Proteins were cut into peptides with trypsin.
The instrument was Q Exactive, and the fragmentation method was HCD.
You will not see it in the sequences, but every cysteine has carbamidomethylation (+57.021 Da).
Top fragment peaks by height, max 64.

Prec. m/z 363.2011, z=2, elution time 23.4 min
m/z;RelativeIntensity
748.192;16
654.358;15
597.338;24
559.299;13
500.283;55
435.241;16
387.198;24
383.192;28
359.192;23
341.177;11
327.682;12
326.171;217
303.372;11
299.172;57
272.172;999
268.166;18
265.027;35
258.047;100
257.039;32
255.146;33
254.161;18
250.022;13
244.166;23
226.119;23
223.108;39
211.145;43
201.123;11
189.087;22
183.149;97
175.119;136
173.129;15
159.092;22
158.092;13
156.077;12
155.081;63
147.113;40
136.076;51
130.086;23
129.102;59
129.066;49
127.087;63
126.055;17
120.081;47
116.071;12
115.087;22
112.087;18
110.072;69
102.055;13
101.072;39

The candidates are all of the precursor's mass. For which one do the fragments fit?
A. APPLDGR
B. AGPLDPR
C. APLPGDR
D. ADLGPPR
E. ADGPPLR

Candidate B.

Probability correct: 0.99
Fragment ions:
mz,ion
272.17,y2
326.17,internal-PLD
175.12,y1
183.15,internal-PL-28
127.09,internal-GP-28
155.08,internal-GP
299.17,y5^2+
500.28,y4
129.07,b2
211.15,internal-PL
101.07,a2
255.15,y2-17
383.19,internal-GPLD
387.20,y3
597.34,y5
226.12,b3
254.16,y2-18
268.17,internal-GPL
112.09,R-17 immonium
654.36,y6
158.09,y1-17
327.68,y6^2+